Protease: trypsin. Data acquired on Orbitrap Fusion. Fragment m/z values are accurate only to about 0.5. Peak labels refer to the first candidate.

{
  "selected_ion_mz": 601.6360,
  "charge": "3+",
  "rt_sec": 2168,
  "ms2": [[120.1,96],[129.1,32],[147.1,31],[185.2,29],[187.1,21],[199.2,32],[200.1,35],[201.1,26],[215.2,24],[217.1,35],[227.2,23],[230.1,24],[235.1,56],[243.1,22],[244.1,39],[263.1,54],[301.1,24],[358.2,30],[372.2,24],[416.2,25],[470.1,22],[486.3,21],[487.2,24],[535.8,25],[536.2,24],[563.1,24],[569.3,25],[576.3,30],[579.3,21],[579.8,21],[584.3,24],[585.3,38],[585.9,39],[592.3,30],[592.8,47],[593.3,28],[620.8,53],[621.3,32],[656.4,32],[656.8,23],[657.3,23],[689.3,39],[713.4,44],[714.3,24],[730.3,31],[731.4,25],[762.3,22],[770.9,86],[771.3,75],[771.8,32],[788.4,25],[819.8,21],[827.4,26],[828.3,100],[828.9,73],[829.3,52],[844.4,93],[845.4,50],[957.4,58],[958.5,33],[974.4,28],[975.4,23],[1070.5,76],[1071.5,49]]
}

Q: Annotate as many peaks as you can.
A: 147.1 [y1 +K] | 244.1 [y2 +P] | 358.2 [y3 +N] | 486.3 [y4 +K] | 301.1 [y5++ +D] | 730.3 [y6 +E] | 844.4 [y7 +N] | 957.4 [y8 +I] | 1070.5 [y9 +L] | 535.8 [y9++] | 585.3 [y10++ +V] | 620.8 [y11++ +A] | 656.4 [y12++ +A] | 713.4 [y13++ +N] | 770.9 [y14++ +D] | 828.3 [y15++ +D] | 263.1 [b2 +FD] | 563.1 [b5 +DNA] | 129.1 [y1-H2O] | 227.2 [y2-NH3] | 584.3 [y5-NH3] | 827.4 [y7-NH3] | 576.3 [y10-H2O++] | 592.8 [b11-H2O++] | 235.1 [a2] | 120.1 [immonium F] | 845.4 [y7 isotope] | 958.5 [y8 isotope] | 1071.5 [y9 isotope]

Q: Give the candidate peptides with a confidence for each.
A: FDDNAAVLINEDKNPK
Reliability: very strong

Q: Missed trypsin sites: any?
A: No cut occurred after K13, so the count is 1.

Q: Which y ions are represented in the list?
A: y1, y2, y3, y4, y5, y6, y7, y8, y9, y10, y11, y12, y13, y14 and y15.